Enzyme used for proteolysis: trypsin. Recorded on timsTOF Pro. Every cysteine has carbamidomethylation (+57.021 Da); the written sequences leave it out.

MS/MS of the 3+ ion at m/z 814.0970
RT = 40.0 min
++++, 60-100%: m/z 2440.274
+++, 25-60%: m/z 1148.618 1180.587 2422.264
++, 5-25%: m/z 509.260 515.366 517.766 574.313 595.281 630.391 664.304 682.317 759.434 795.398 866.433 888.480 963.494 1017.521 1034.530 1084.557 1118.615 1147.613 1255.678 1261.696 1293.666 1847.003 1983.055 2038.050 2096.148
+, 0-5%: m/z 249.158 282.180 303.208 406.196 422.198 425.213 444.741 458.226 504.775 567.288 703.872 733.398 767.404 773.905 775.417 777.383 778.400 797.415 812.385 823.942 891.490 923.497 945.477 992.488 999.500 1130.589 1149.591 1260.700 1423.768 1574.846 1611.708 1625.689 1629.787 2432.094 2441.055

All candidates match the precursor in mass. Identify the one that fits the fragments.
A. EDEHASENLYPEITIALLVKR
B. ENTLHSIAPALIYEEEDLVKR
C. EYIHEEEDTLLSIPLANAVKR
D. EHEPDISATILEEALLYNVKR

Chosen: B (ENTLHSIAPALIYEEEDLVKR). Series b and y, matched ions: 2 for A, 27 for B, 2 for C and 1 for D.

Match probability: 0.99
Assigned peaks: 2440.274 [p], 1180.587 [y(9)], 1983.055 [y(17)], 866.433 [b(8)], 1034.530 [b(10)], 888.480 [y(7)], 1293.666 [y(10)], 574.313 [b(11) 2+], 1017.521 [y(8)], 1147.613 [b(11)], 517.766 [b(10) 2+], 759.434 [y(6)], 630.391 [y(5)], 664.304 [b(6)-H2O], 963.494 [b(9)], 682.317 [b(6)], 515.366 [y(4)], 795.398 [b(7)], 2096.148 [y(18)], 509.260 [y(8) 2+], 595.281 [b(5)], 945.477 [b(9)-H2O], 1130.589 [b(11)-NH3], 1574.846 [y(13)], 999.500 [y(8)-H2O], 703.872 [y(11) 2+], 1260.700 [b(12)], 567.288 [a(5)], 1423.768 [b(13)], 444.741 [y(7) 2+], 458.226 [b(4)], 303.208 [y(2)], 767.404 [a(7)], 282.180 [int(IAP)], 425.213 [b(8)-NH3 2+], 777.383 [b(7)-H2O], 406.196 [int(IYE)], 923.497 [y(16) 2+]